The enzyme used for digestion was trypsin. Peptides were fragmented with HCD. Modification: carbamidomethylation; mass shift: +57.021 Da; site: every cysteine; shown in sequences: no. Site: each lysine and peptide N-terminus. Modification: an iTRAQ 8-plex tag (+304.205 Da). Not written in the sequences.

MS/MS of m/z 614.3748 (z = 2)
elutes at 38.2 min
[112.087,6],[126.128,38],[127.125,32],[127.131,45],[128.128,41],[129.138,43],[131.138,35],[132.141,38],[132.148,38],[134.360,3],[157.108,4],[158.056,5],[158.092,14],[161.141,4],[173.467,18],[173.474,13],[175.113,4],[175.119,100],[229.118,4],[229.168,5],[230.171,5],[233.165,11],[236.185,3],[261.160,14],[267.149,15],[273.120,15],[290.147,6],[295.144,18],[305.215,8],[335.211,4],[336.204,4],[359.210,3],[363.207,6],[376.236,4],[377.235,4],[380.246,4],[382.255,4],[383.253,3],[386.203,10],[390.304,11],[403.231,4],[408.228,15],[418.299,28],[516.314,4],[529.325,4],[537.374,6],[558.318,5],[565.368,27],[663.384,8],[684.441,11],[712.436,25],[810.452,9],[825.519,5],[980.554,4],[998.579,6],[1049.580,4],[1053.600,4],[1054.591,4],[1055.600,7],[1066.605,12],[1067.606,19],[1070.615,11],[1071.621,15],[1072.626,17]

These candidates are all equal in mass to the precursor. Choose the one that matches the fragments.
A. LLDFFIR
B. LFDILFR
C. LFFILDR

Chosen: C (LFFILDR). Matched b and y ion counts: 4 for A, 6 for B and 10 for C.

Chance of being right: 99%
Assigned peaks: {"175.119": "y1", "290.147": "y2", "403.231": "y3", "516.314": "y4", "663.384": "y5", "810.452": "y6", "418.299": "b1", "565.368": "b2", "712.436": "b3", "825.519": "b4", "157.108": "y1-H2O", "158.092": "y1-NH3", "273.120": "y2-NH3", "386.203": "y3-NH3", "390.304": "a1", "537.374": "a2", "684.441": "a3", "408.228": "int FFI", "112.087": "R-NH3 immonium", "305.215": "cleaved tag"}